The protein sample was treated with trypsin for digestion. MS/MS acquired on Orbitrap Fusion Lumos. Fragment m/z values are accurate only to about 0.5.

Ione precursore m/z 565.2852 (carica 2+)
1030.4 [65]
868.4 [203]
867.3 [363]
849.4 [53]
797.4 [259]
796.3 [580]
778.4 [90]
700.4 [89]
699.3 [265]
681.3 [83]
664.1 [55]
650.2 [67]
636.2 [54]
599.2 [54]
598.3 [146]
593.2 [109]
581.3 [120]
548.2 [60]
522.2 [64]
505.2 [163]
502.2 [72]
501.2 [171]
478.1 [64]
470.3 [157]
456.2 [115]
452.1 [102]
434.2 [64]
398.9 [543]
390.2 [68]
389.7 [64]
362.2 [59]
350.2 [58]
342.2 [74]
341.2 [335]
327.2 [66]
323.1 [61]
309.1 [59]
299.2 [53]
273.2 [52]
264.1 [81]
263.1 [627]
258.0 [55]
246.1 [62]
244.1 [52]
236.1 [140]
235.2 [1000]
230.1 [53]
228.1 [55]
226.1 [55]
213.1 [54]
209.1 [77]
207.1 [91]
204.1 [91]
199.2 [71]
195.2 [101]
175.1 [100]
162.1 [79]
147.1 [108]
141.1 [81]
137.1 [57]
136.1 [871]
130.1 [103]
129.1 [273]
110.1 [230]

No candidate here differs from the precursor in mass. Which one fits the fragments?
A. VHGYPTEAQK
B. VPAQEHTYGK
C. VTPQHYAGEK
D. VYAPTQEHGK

Option: D; peptide: VYAPTQEHGK. In terms of matched b and y ions, the counts are 2 for A, 3 for B, 4 for C and 14 for D.

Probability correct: 0.99
Assigned peaks:
imm H	110.1
y1-H2O	129.1
imm Y	136.1
y1	147.1
y2	204.1
a2	235.2
b2	263.1
y3-H2O	323.1
y3	341.2
y6^2	350.2
y7^2	398.9
y8^2	434.2
y4	470.3
y5-NH3	581.3
y5	598.3
y5 isotope	599.2
y6-H2O	681.3
y6	699.3
y6 isotope	700.4
y7-H2O	778.4
y7	796.3
y7 isotope	797.4
y8-H2O	849.4
y8	867.3
y8 isotope	868.4
y9	1030.4